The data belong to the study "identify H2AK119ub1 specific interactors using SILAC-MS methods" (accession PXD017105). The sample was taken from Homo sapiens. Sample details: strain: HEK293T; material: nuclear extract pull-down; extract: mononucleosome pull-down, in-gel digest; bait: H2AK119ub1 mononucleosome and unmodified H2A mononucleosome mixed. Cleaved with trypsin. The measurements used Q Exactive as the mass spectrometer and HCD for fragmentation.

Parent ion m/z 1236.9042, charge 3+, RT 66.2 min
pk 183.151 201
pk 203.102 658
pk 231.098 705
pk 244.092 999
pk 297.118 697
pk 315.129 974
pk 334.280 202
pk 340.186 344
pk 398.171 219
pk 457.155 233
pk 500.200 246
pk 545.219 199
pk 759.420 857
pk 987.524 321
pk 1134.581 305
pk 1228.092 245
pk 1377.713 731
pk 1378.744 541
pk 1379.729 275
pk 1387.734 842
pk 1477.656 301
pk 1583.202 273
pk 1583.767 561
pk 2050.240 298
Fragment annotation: a2 203.102, b2 231.098, int(NEA-18) 297.118, int(NEA) 315.129, int(PIE) 340.186, b4-17 457.155, b5 545.219, y7 759.420, y9 987.524, y10 1134.581, y26^2 1477.656
Sequence: TENEAPIEISSDDSK[+8.0142]EDYSLNNDFVESSTSVLR[+10.0083]
Confidence: 0.60